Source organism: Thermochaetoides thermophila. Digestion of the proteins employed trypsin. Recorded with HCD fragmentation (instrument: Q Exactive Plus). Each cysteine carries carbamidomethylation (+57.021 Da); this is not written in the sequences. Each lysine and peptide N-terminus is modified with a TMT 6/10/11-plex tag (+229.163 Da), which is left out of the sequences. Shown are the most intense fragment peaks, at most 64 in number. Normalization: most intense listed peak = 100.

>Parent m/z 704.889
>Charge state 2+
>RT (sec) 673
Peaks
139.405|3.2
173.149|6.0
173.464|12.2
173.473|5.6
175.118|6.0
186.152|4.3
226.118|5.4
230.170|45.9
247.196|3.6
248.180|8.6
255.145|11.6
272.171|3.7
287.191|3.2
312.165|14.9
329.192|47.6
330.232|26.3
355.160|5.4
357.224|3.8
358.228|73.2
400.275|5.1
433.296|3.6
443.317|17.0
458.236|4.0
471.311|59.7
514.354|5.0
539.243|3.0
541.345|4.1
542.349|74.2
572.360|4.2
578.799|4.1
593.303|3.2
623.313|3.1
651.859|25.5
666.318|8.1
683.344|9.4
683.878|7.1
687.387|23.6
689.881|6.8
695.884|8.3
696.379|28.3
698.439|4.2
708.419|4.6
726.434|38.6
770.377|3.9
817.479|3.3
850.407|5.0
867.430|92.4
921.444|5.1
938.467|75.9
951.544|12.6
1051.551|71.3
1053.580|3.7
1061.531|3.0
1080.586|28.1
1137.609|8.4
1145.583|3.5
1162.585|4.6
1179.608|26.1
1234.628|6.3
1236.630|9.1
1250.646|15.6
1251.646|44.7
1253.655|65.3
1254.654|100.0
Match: QIAPSPQEGPR - 99%
Modified residues: only the fixed ones | Elemental formula: C58[13C]4H102N17[15N]O19 | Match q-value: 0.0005 | Protein match: precorrin-2 dehydrogenase (CTHT_0064810, G0SG27) | Organism: Chaetomium thermophilum
Ions assigned:
175.118  y1
226.118  int PQ
230.170  intact tag
255.145  y2-NH3
272.171  y2
312.165  y3-NH3
329.192  y3
330.232  a1
355.160  int PQE
358.228  b1
443.317  a2
458.236  y4
471.311  b2
514.354  a3
539.243  int PSPQE
542.349  b3
666.318  y6-NH3
683.344  y6
695.884  precursor-H2O++
696.379  precursor-NH3++
698.439  a5
708.419  b5-H2O
726.434  b5
770.377  y7
850.407  y8-NH3
867.430  y8
921.444  y9-NH3
938.467  y9
951.544  b7
1051.551  y10
1080.586  b8
1137.609  b9